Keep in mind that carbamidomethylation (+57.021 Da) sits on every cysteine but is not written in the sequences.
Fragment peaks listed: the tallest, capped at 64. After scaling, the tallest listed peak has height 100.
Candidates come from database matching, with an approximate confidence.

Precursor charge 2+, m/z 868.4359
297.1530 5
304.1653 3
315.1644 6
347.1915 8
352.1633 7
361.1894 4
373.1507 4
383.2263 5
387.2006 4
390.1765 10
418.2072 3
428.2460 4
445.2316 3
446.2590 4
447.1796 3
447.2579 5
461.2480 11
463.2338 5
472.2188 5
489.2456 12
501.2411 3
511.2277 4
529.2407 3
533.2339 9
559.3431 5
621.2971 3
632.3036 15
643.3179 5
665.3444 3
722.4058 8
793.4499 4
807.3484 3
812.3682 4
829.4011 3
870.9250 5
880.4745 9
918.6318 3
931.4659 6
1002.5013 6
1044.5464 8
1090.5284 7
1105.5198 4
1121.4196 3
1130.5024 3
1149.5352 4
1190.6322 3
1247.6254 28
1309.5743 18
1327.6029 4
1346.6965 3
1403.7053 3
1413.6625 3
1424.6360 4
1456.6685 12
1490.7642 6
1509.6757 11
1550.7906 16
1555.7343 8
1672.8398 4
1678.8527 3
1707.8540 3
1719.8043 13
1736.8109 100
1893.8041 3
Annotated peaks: 347.1915: y_3 +AEK, 446.2590: y_4 +V, 559.3431: y_5 +L, 722.4058: y_6 +Y, 793.4499: y_7 +A, 880.4745: y_8 +S, 1247.6254: y_11 +GFY, 1346.6965: y_12 +V, 1403.7053: y_13 +G, 1550.7906: y_14 +F, 1678.8527: y_15 +Q, 390.1765: b_4, 489.2456: b_5 +V, 428.2460: y_4-H2O, 665.3444: y_12-NH3^2, 373.1507: b_4-NH3, 472.2188: b_5-NH3, 529.2407: b_6-NH3, 461.2480: a_5, 304.1653: internal FGV, 447.2579: internal AYLV
Match: GQFGVGFYSAYLVAEK
ID confidence: 0.99
Other possibilities: none
Modifications: none
Calculated mass: 1734.8617 Da
Intensity explained: 31%
Bond coverage: 11 of 15
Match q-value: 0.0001
Cleavage: one end was not made by the enzyme
Residues whose order the peaks leave open: G6-Y8, A14-K16

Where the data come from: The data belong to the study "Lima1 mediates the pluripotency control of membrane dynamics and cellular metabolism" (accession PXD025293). The sample comes from Mus musculus. Experimental condition: treatment: proximity-dependent biotinylation of Lima1 interactors; extract: anti-biotin antibody enrichment of biotinylated peptides. Proteins were digested with trypsin. The experiment used timsTOF Pro as its mass spectrometer. Peaks come from MaxQuant's processed lists, in which most multiply charged fragments are given as 1+.